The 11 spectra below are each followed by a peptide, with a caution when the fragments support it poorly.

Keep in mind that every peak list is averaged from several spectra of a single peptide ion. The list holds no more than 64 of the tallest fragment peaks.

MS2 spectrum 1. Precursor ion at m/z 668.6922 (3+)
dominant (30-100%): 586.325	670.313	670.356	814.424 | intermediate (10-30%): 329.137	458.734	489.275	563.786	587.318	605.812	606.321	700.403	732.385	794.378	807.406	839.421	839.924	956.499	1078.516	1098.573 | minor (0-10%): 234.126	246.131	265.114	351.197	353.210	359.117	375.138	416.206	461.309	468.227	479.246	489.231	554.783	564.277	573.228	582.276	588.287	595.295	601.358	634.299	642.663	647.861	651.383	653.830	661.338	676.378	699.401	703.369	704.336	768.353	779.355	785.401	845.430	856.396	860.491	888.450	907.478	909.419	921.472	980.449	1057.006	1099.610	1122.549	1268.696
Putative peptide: AAALASGGHAVAAAADLPSNIR (fairly confident, 90%)
Monoisotopic mass: 2003.0548 Da; Explained intensity: 34%; Stretches of unproven order: A1-L4, A5-G8, S19-R22
Fragment matches: 489.275 is y4, 586.325 is y5, 699.401 is y6, 814.424 is y7, 956.499 is y9, 1098.573 is y11, 1268.696 is y13, 703.369 is y14++, 839.421 is y18++, 807.406 is b10, 888.450 is b11-H2O, 329.137 is AAAD internal, 839.924 is y18++ 13C

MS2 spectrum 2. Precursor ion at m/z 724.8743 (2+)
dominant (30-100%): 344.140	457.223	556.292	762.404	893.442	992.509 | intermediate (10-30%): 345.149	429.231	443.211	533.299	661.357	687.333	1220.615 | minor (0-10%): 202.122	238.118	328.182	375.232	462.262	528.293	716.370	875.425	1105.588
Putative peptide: DIDLVMTQASVTR (confident, 99%)
Monoisotopic mass: 1447.7341 Da; Explained intensity: 95%; Stretches of unproven order: D1-I2, V11-R13
Fragment matches: 375.232 is y3, 462.262 is y4, 533.299 is y5, 661.357 is y6, 762.404 is y7, 893.442 is y8, 992.509 is y9, 1105.588 is y10, 1220.615 is y11, 344.140 is b3, 457.223 is b4, 556.292 is b5, 687.333 is b6, 875.425 is y8-H2O, 429.231 is a4, 528.293 is a5, 328.182 is DLV internal, 345.149 is b3 13C

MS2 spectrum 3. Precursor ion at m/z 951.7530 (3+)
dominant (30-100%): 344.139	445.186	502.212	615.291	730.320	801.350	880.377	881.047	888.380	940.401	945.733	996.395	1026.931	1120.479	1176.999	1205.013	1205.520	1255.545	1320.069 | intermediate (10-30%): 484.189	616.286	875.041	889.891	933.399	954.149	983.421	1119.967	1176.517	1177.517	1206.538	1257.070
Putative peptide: DVETGLDASTSDRDGDAGDNPSWFTPK (fairly confident, 90%)
Monoisotopic mass: 2852.2373 Da; Explained intensity: 69%; Stretches of unproven order: D1-V2, T10-N20, P21-K27
Fragment matches: 983.421 is y18++, 1026.931 is y19++, 1119.967 is y21++, 1176.517 is y22++, 1205.013 is y23++, 1255.545 is y24++, 1320.069 is y25++, 344.139 is b3, 445.186 is b4, 502.212 is b5, 615.291 is b6, 730.320 is b7, 801.350 is b8, 888.380 is b9, 996.395 is b20++, 880.377 is y16-H2O++, 484.189 is b5-H2O, 945.733 is precursor-H2O+++, 616.286 is b6 13C, 1205.520 is y23++ 13C

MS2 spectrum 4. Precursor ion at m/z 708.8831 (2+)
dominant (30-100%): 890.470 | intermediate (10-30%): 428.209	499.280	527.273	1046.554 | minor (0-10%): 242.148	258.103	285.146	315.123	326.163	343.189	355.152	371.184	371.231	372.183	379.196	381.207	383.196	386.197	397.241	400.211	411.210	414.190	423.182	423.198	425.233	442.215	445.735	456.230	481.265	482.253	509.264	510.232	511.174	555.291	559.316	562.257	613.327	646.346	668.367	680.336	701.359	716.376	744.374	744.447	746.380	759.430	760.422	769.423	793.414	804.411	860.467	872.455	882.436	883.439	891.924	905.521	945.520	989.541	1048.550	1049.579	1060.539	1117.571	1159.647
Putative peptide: AGELGVPLGIMTMK (confident, 99%)
Monoisotopic mass: 1415.7516 Da; Explained intensity: 64%; Stretches of unproven order: A1-E3, G9-I10, T12-K14
Fragment matches: 379.196 is y3, 510.232 is y4, 680.336 is y6, 793.414 is y7, 890.470 is y8, 445.735 is y8++, 989.541 is y9, 1046.554 is y10, 1159.647 is y11, 258.103 is b3, 371.184 is b4, 428.209 is b5, 527.273 is b6, 872.455 is y8-H2O, 509.264 is b6-H2O, 343.189 is a4, 400.211 is a5, 499.280 is a6, 613.327 is PLGIMT internal, 372.183 is b4 13C

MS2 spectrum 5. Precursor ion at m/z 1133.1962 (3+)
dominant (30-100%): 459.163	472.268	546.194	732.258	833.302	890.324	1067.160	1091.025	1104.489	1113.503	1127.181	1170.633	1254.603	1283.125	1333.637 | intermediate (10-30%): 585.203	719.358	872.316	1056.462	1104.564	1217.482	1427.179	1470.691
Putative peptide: AEEESGETGPMVNEEDIQHIVSSWTGIPVEK (tentative, 60%)
Fragment matches: 472.268 is y4, 1091.025 is y19++, 1254.603 is y22++, 1283.125 is y23++, 1333.637 is y24++, 459.163 is b4, 546.194 is b5, 732.258 is b7, 833.302 is b8, 890.324 is b9, 1217.482 is b12, 585.203 is b6-H2O, 872.316 is b9-H2O, 1127.181 is precursor-H2O+++

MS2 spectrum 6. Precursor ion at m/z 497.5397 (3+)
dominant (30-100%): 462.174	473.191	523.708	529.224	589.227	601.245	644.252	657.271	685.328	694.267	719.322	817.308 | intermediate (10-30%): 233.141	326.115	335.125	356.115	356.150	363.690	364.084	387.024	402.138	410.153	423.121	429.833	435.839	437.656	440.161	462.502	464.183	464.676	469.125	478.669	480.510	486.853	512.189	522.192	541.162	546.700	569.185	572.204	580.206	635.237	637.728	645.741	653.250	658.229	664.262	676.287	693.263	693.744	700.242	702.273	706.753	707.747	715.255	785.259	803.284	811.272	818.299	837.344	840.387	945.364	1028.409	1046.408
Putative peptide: ANQMTQC(cam)GAC(cam)HGR (confident, 99%)
Monoisotopic mass: 1489.5973 Da; Explained intensity: 35%; Stretches of unproven order: A1-N2, G8-A9, C10-R13
Fragment matches: 529.224 is y4, 657.271 is y6, 817.308 is y7, 945.364 is y8, 473.191 is y8++, 1046.408 is y9, 523.708 is y9++, 589.227 is y10++, 653.250 is y11++, 435.839 is y11+++, 512.189 is y4-NH3, 464.676 is y8-NH3++, 1028.409 is y9-H2O, 644.252 is y11-H2O++, 818.299 is y7 13C

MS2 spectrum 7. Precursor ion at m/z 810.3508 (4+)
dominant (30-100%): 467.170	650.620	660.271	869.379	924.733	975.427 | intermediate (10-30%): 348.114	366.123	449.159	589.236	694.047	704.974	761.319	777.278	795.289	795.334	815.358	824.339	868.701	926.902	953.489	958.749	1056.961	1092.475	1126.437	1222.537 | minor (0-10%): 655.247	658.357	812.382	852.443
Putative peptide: DSYTPAC(cam)PYAYPDGGESWHMTGHLC(cam)IPR (fairly confident, 90%)
Monoisotopic mass: 3237.3743 Da; Explained intensity: 87%; Stretches of unproven order: D1-Y3, P5-A6, P8-Y9, G14-M20, G22-H23, L24-R28
Fragment matches: 658.357 is y5, 852.443 is y7, 953.489 is y8, 869.379 is y15++, 926.902 is y16++, 975.427 is y17++, 650.620 is y17+++, 1056.961 is y18++, 704.974 is y18+++, 1092.475 is y19++, 1222.537 is y21++, 815.358 is y21+++, 868.701 is y22+++, 924.733 is y24+++, 366.123 is b3, 467.170 is b4, 795.289 is b7, 1126.437 is b10, 348.114 is b3-H2O, 449.159 is b4-H2O, 777.278 is b7-H2O, 589.236 is PAC(cam)PY internal, 660.271 is PAC(cam)PYA internal

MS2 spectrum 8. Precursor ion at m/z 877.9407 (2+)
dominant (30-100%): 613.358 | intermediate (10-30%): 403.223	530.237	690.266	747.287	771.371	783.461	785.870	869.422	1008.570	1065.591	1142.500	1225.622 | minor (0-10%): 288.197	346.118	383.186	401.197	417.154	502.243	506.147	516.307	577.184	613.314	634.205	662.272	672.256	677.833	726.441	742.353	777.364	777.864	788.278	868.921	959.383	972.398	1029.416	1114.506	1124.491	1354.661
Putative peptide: AISEEC(cam)GPQGLPIDLR (confident, 99%)
Monoisotopic mass: 1753.8669 Da; Explained intensity: 90%; Stretches of unproven order: A1-I2, P8-Q9, L15-R16
Fragment matches: 288.197 is y2, 403.223 is y3, 516.307 is y4, 613.358 is y5, 726.441 is y6, 783.461 is y7, 1008.570 is y9, 1065.591 is y10, 1225.622 is y11, 613.314 is y11++, 1354.661 is y12, 677.833 is y12++, 742.353 is y13++, 785.870 is y14++, 401.197 is b4, 530.237 is b5, 690.266 is b6, 747.287 is b7, 972.398 is b9, 1029.416 is b10, 1142.500 is b11, 383.186 is b4-H2O, 672.256 is b6-H2O, 1124.491 is b11-H2O, 502.243 is a5, 662.272 is a6, 1114.506 is a11, 868.921 is precursor-H2O++, 869.422 is precursor-NH3++, 346.118 is SEE internal, 506.147 is SEEC(cam) internal

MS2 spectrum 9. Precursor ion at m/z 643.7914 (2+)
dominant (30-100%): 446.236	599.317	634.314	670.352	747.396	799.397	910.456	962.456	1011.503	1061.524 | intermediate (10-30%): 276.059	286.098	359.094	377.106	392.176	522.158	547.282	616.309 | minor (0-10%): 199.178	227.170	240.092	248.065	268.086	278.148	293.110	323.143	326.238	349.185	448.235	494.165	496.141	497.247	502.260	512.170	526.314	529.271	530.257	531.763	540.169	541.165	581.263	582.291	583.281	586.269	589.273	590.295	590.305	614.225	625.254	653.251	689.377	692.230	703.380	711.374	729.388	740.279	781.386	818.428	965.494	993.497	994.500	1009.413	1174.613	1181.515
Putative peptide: DC(cam)TYLSTPAMK (confident, 99%)
Monoisotopic mass: 1285.5683 Da; Explained intensity: 57%; Stretches of unproven order: M10-K11
Fragment matches: 278.148 is y2, 349.185 is y3, 446.236 is y4, 547.282 is y5, 634.314 is y6, 747.396 is y7, 910.456 is y8, 1011.503 is y9, 586.269 is y10++, 276.059 is b2, 377.106 is b3, 540.169 is b4, 653.251 is b5, 740.279 is b6, 1009.413 is b9, 529.271 is y5-H2O, 530.257 is y5-NH3, 616.309 is y6-H2O, 729.388 is y7-H2O, 993.497 is y9-H2O, 497.247 is y9-H2O++, 359.094 is b3-H2O, 522.158 is b4-H2O, 248.065 is a2, 512.170 is a4, 625.254 is a5, 541.165 is b4 13C

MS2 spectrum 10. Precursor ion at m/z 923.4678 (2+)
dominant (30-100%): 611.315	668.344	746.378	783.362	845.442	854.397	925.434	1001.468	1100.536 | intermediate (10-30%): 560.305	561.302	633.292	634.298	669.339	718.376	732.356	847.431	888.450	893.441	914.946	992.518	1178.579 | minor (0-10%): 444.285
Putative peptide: ALLFDWVFADGPPGNAR (fairly confident, 90%)
Monoisotopic mass: 1844.9210 Da; Explained intensity: 78%; Stretches of unproven order: A1-D5, P12-R17
Fragment matches: 611.315 is y6, 668.344 is y7, 783.362 is y8, 854.397 is y9, 1001.468 is y10, 1100.536 is y11, 560.305 is b5, 746.378 is b6, 845.442 is b7, 992.518 is b8, 1178.579 is b10, 718.376 is a6, 914.946 is precursor-NH3++, 669.339 is y7 13C

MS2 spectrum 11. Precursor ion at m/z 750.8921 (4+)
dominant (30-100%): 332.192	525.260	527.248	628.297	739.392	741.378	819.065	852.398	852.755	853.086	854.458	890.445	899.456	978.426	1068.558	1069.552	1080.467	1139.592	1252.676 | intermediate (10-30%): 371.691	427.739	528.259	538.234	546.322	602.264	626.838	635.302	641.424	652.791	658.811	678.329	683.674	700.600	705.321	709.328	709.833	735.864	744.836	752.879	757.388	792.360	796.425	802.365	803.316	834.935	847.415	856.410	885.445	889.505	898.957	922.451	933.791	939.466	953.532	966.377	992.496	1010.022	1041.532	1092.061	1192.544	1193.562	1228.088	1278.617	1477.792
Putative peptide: ALFLTGESYAGHYIPQLADVLITHNEK (confident, 99%)
Monoisotopic mass: 2999.5393 Da; Explained intensity: 58%; Stretches of unproven order: A1-L2, G6-Y9, A10-I14, P15-Q16, H24-K27
Fragment matches: 527.248 is y4, 628.297 is y5, 741.378 is y6, 854.458 is y7, 427.739 is y7++, 953.532 is y8, 1068.558 is y9, 1139.592 is y10, 1252.676 is y11, 626.838 is y11++, 1477.792 is y13, 739.392 is y13++, 1010.022 is y18++, 1228.088 is y22++, 819.065 is y22+++, 1278.617 is y23++, 852.755 is y23+++, 890.445 is y24+++, 939.466 is y25+++, 332.192 is b3, 546.322 is b5, 922.451 is b17-H2O++, 525.260 is PQLAD internal, 528.259 is y4 13C, 853.086 is y23+++ 13C, 1069.552 is y9 13C

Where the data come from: The sample analysed here came from Zea mays. The peptide ions were fragmented by CID.